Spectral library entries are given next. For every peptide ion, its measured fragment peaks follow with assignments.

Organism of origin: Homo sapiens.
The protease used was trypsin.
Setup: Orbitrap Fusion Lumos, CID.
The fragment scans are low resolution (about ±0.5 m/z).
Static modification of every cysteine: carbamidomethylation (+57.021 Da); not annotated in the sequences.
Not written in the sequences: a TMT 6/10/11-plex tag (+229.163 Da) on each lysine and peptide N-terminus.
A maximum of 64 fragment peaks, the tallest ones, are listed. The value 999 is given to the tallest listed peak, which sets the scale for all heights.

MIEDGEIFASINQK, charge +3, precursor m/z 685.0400
288.14	40	?
309.90	32	?
376.28	264	y1
377.30	53	y1 iso1
401.34	38	?
409.87	40	y5^2+
436.60	27	?
504.41	178	y2
505.38	41	y2 iso1
509.24	91	b7^2+
509.96	143	?
518.91	40	y7^2+
539.29	38	?
540.35	32	?
582.77	207	b8^2+
583.39	371	?
592.91	69	?
601.37	161	y3-NH3
602.42	54	y3-NH3 iso1
603.46	25	?
618.55	999	b9^2+ or y3
619.46	282	?
620.36	26	?
648.35	31	?
653.19	350	b10-H2O^2+
653.93	37	?
662.24	232	b10^2+
663.11	26	?
667.47	72	?
668.40	34	?
673.74	263	?
676.45	56	?
702.42	28	?
703.56	35	?
704.55	27	?
709.23	119	?
709.95	487	?
714.56	41	y4-NH3
715.42	30	?
718.68	68	?
731.49	61	y4
732.50	34	y4 iso1
801.59	80	y5-NH3
802.59	42	y5-NH3 iso1
818.53	144	y5
819.51	95	y5 iso1
830.37	32	?
831.44	43	?
839.96	306	?
872.60	26	y6-NH3
889.58	36	y6
890.52	32	?
904.45	93	b6
905.47	69	b6 iso1
906.74	24	?
1017.63	206	b7
1018.55	199	?
1019.61	54	?
1164.55	28	b8
1165.64	39	?
1235.66	51	b9
1236.62	65	?
1304.74	72	?
1305.69	98	?
Confidence in the match: near certain, 99%

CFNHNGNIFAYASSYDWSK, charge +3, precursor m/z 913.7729
376.29	90	y1
463.30	226	y2
528.51	44	?
537.48	201	b7^2+
571.25	57	?
579.96	137	?
585.34	45	?
593.80	190	b8^2+
594.44	180	?
649.45	307	y3
650.49	90	y3 iso1
653.58	90	?
659.01	80	?
667.66	417	b9^2+
689.15	49	?
694.58	74	?
703.14	682	b10^2+
703.96	45	?
764.54	404	y4
765.49	125	y4 iso1
770.78	215	?
784.69	577	b11^2+
785.45	131	?
788.44	54	b4
806.55	36	?
811.03	44	b12-H2O^2+
820.19	999	b12^2+
821.03	132	?
854.68	259	b13-H2O^2+
855.49	84	?
863.73	292	b13^2+
880.70	42	?
889.37	239	?
893.14	95	?
896.45	83	?
898.39	247	?
902.39	152	b5
927.53	186	y5
928.47	91	y5 iso1
974.91	100	?
979.42	44	b15-H2O^2+
980.05	259	?
980.77	44	?
1014.57	229	y6
1015.56	163	y6 iso1
1037.63	50	?
1046.36	594	b16^2+
1047.26	88	?
1073.38	52	?
1101.60	385	y7
1102.57	259	y7 iso1
1117.64	60	?
1125.63	70	?
1139.43	388	b17^2+
1172.65	218	y8
1173.77	268	b18-H2O^2+
1183.00	206	b18^2+
1335.71	151	y9
1336.68	172	?
1405.71	38	?
1406.68	92	y10
1407.74	83	y10 iso1
1553.72	59	y11
1554.80	80	?
Confidence in the match: near certain, 99%

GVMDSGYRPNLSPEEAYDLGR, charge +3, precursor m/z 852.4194
345.24	238	y3
386.32	20	b2
517.29	37	b3
534.37	25	?
548.34	67	b8^2+
631.54	22	?
632.37	537	b4
633.37	18	b4 iso1
694.43	68	y6
696.45	43	?
705.48	19	?
719.54	29	b5
731.71	30	?
745.01	22	b12-H2O^2+
754.01	80	b12^2+
776.42	40	b6
796.77	17	?
800.41	20	?
802.63	26	b13^2+
805.67	26	?
808.80	16	?
817.47	23	?
820.96	19	?
823.54	75	y7
829.83	19	?
831.12	43	?
832.73	18	?
834.47	30	?
837.74	18	?
840.69	21	?
842.49	16	?
866.97	63	b14^2+
911.57	22	?
917.57	28	?
918.92	22	y16^2+
931.56	148	b15^2+
939.55	25	b7
952.83	19	?
953.81	65	?
962.57	903	y17^2+
963.74	16	?
967.13	103	b16^2+
1048.64	31	b17^2+
1049.58	108	y9
1050.46	20	y9 iso1
1078.62	62	b8-NH3
1085.72	54	y19^2+
1097.31	58	?
1101.56	18	?
1106.18	999	b18^2+
1134.88	20	?
1136.63	58	y10
1162.56	21	b19^2+
1163.74	51	?
1190.94	82	b20^2+
1191.86	34	?
1199.37	171	?
1200.34	147	?
1201.26	75	?
1249.74	16	y11
1460.73	101	y13
1461.58	21	y13 iso1
1506.79	18	b12
1579.75	79	?
Confidence in the match: near certain, 99%